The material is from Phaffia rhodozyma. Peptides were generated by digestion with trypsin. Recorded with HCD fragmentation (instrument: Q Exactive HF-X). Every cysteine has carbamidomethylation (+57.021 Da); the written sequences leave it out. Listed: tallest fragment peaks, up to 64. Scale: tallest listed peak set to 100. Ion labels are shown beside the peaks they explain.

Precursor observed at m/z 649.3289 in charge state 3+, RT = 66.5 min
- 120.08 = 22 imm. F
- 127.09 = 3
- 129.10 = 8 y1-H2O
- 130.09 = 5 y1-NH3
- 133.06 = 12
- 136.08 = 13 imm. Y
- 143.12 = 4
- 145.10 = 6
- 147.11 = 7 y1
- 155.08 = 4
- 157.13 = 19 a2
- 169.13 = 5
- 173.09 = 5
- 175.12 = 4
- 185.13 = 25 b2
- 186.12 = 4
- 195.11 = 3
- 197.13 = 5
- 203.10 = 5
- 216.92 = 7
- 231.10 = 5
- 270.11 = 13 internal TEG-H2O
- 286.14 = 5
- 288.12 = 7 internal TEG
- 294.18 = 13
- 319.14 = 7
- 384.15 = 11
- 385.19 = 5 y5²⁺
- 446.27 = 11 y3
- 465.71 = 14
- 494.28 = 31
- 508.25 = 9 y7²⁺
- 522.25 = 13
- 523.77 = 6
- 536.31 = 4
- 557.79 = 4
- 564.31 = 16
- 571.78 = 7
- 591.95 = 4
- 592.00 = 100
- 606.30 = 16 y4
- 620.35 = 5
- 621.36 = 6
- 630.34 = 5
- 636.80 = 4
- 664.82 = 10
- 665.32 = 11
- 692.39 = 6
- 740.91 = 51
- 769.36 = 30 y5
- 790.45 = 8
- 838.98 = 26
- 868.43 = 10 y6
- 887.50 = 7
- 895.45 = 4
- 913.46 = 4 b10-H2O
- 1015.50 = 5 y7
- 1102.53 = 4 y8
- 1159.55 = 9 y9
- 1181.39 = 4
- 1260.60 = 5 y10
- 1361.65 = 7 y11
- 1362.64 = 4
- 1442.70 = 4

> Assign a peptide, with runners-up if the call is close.
IATEGLTTGSFVYCGK(gg)K (prob. 0.99)

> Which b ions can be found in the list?
b2.